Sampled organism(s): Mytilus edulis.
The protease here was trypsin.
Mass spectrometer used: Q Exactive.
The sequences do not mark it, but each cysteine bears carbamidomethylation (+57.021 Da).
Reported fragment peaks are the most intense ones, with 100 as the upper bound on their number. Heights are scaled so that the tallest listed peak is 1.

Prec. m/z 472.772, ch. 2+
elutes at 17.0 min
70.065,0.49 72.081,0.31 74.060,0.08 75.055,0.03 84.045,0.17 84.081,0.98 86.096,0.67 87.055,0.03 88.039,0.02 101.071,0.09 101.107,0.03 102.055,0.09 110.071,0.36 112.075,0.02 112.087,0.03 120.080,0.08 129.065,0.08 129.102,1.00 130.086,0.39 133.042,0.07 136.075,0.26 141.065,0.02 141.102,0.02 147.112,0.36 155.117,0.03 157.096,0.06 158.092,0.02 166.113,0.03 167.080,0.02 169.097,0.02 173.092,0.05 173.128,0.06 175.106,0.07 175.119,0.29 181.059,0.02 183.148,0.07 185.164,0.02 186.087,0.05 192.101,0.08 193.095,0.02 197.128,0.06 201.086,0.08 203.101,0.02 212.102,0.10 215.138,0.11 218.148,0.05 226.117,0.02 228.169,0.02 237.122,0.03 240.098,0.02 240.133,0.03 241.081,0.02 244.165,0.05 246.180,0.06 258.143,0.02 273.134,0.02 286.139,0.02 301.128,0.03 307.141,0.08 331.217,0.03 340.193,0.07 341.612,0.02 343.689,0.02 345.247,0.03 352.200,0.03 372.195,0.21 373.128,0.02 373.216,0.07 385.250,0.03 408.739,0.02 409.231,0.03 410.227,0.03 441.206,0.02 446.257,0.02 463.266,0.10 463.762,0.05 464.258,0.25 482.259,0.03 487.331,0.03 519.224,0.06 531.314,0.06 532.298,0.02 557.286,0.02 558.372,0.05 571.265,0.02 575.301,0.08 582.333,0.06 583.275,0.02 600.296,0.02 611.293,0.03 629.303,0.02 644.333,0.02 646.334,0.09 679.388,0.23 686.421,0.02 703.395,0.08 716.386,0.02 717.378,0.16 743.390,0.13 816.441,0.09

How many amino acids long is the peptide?
Residue count: 9.

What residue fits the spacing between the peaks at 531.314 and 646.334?
Measured gap 115.020 versus residue mass 115.027: a match to aspartate (D).

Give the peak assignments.
147.112 y1 +K; 246.180 y2 +V; 345.247 y3 +V; 531.314 y5 +AD; 646.334 y6 +D; 717.378 y7 +A; 816.441 y8 +V; 228.169 b2 +KV; 600.296 b6; 129.102 y1-H2O; 130.086 y1-NH3; 583.275 b6-NH3; 101.107 a1; 463.762 precursor-H2O++; 464.258 precursor-NH3++; 72.081 immonium V; 84.081 immonium K-NH3; 88.039 immonium D

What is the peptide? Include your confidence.
KVADADVVK
Confidence: near certain, 99%

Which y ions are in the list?
y1, y2, y3, y5, y6, y7 and y8.

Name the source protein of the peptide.
Poly [ADP-ribose] polymerase (MEDL_56043, A0A8S3UDH1), residues 18 to 26; it is shared, with other genes numbering 1.

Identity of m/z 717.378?
m/z 717.378 is y7: the last 7 residues (ADADVVK), charge 1+.

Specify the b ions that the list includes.
b2 and b6.